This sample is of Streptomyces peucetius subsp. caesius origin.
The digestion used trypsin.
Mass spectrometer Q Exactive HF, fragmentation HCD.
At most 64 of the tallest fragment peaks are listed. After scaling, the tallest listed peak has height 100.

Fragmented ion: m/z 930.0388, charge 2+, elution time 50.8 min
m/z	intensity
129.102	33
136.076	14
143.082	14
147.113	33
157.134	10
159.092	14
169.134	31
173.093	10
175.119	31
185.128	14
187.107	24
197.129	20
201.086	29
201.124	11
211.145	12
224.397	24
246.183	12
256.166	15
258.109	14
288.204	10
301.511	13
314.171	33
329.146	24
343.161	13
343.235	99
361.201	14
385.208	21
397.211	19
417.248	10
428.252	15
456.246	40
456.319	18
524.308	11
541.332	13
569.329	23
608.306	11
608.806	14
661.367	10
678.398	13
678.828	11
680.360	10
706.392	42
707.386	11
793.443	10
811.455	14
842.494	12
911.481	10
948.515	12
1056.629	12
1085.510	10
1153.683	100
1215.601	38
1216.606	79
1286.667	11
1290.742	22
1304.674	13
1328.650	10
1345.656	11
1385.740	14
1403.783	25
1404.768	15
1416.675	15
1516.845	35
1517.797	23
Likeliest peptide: AELAALHPGIETTVLPVK
Reliability: 0.99
Mods: none
Chemical formula: C85H143N21O25
Theoretical neutral mass: 1858.0564 Da
Mass error: +3.6 ppm
Explained intensity: 58%
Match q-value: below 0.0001
Neutral mass: 1858.063 Da
Stretches of unproven order: A1-E2, G9-T13
Peak identities: [(129.102, "y1-H2O"), (143.082, "int AA"), (147.113, "y1"), (157.134, "int LA-CO"), (169.134, "int PV-CO"), (173.093, "a2"), (185.128, "int LA"), (197.129, "int PV"), (201.086, "b2"), (201.124, "int TV"), (211.145, "int LP"), (246.183, "y2"), (256.166, "int LAA"), (314.171, "b3"), (343.235, "y3"), (385.208, "b4"), (397.211, "int PGIE"), (428.252, "a5"), (456.246, "b5"), (456.319, "y4"), (541.332, "a6"), (569.329, "b6"), (678.398, "a7"), (706.392, "b7"), (1056.629, "y10"), (1153.683, "y11"), (1286.667, "b13-H2O"), (1290.742, "y12"), (1304.674, "b13"), (1385.740, "b14-H2O"), (1516.845, "b15")]